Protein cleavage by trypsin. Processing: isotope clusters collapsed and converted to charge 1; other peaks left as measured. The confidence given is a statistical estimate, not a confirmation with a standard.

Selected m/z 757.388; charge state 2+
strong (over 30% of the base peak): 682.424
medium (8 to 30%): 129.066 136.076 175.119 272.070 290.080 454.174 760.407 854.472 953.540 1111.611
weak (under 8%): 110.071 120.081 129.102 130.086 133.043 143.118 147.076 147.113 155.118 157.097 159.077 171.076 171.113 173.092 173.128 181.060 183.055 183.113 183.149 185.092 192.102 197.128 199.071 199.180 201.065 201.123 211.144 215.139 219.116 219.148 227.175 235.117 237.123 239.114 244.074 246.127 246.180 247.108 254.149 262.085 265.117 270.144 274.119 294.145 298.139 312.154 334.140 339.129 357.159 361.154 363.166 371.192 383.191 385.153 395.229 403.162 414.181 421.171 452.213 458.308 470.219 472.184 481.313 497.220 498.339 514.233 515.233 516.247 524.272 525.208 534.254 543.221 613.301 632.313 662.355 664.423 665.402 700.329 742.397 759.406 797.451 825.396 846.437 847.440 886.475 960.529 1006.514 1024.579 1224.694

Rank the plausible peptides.
EC(cam)LSAVGDPSPLIR (high, 99%)

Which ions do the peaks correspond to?
129.102 = internal-VG-CO, 133.043 = Imm-C(cam), 143.118 = internal-AV-CO, 157.097 = internal-VG, 159.077 = internal-SA, 171.113 = internal-AV, 173.128 = internal-LS-CO, 175.119 = y1, 183.113 = internal-LS-H2O, 183.149 = internal-PL-CO, 185.092 = internal-PS, 199.180 = internal-LI-CO, 201.123 = internal-LS, 211.144 = internal-PL, 227.175 = internal-LI, 246.127 = internal-C(cam)L-CO, 262.085 = a2, 272.070 = b2-H2O, 274.119 = internal-C(cam)L, 290.080 = b2, 361.154 = internal-C(cam)LS, 385.153 = b3-H2O, 395.229 = internal-PSPL, 403.162 = b3, 472.184 = b4-H2O, 481.313 = y4-NH3, 498.339 = y4, 543.221 = b5-H2O, 665.402 = y6-NH3, 682.424 = y6, 797.451 = y7, 854.472 = y8, 953.540 = y9, 1024.579 = y10, 1111.611 = y11, 1224.694 = y12